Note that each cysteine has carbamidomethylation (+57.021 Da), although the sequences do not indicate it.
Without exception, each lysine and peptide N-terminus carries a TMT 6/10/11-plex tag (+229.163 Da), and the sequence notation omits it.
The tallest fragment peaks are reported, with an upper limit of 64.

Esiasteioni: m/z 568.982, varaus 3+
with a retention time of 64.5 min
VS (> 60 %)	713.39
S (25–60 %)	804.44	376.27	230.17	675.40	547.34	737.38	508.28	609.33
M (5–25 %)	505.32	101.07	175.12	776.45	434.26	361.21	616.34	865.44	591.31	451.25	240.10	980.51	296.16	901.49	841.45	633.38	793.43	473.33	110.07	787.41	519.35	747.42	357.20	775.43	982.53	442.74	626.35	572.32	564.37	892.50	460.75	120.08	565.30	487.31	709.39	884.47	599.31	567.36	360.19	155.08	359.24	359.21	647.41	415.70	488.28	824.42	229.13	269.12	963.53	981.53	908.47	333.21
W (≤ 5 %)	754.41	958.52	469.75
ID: FGIQEPGNQEK
ID confidence: confident, 99%
Also possible: none
Modified residues: only the fixed ones | Chemical formula: C70[13C]8H123N17[15N]2O23 | Theoretical neutral mass: 1703.9248 Da | Matched intensity: 45% | Cleavages seen: 9 of 10 | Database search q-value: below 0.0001 | Source protein: RAN binding protein 2 (RANBP2, A0ABI7W1R7) | Order not shown by the fragments: F1-G2
Fragment annotation:
| m/z | ion |
|---|---|
| 101.07 | immonium Q |
| 120.08 | immonium F |
| 230.17 | intact tag |
| 269.12 | internal-PGN |
| 376.27 | y1 |
| 434.26 | b2 |
| 442.74 | y6-NH3++ |
| 451.25 | y6++ |
| 487.31 | y2-H2O |
| 505.32 | y2 |
| 519.35 | a3 |
| 547.34 | b3 |
| 616.34 | y3-NH3 |
| 633.38 | y3 |
| 647.41 | a4 |
| 675.40 | b4 |
| 747.42 | y4 |
| 776.45 | a5 |
| 787.41 | b5-NH3 |
| 804.44 | b5 |
| 884.47 | b6-NH3 |
| 901.49 | b6 |
| 958.52 | b7 |

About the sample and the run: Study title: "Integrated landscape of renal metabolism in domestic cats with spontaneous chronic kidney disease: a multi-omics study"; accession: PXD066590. Taxon: Felis catus. Sample conditions: material: kidney cortex. The protease here was trypsin. The mass spectrometer used for acquisition was Orbitrap Fusion Lumos.